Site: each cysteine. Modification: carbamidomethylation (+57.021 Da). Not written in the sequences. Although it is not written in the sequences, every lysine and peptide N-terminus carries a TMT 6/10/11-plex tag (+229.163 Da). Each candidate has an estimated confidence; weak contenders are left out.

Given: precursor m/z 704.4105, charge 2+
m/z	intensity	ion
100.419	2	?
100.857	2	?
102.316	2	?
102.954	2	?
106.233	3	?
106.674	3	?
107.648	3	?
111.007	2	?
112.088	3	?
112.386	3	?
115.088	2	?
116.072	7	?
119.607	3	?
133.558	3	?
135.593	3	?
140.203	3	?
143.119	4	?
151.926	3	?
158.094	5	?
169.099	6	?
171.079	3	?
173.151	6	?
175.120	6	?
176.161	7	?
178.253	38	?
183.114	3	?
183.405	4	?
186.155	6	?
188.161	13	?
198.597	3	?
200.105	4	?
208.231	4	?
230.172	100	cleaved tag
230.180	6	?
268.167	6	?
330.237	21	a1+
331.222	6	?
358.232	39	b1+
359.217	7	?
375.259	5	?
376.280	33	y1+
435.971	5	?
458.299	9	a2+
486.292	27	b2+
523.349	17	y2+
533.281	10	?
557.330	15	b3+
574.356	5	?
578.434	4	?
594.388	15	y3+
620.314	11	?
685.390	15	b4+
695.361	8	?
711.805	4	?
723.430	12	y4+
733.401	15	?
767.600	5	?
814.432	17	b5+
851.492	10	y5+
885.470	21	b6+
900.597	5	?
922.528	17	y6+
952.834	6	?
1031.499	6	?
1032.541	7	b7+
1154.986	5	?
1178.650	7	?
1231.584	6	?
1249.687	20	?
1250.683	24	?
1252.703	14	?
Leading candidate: QQAQEAFK
How sure: confident, 99%
Other candidates: nothing close
Calculated monoisotopic mass: 1406.7924 Da
Precursor error: +10.0 ppm
Share of listed intensity explained: 52%
Bonds covered: 7 of 7
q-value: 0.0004
Taxon: Desulfitobacterium hafniense

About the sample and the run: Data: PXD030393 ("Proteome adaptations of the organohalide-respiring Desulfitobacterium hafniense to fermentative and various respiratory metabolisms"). organism=Desulfitobacterium hafniense DCB-2. Conditions of this sample: strain: DCB-2; material: cells; extract: OFF-Gel peptide fraction; fraction: 06. Enzyme used for proteolysis: trypsin. Fragmentation: HCD; instrument: Orbitrap Fusion Lumos.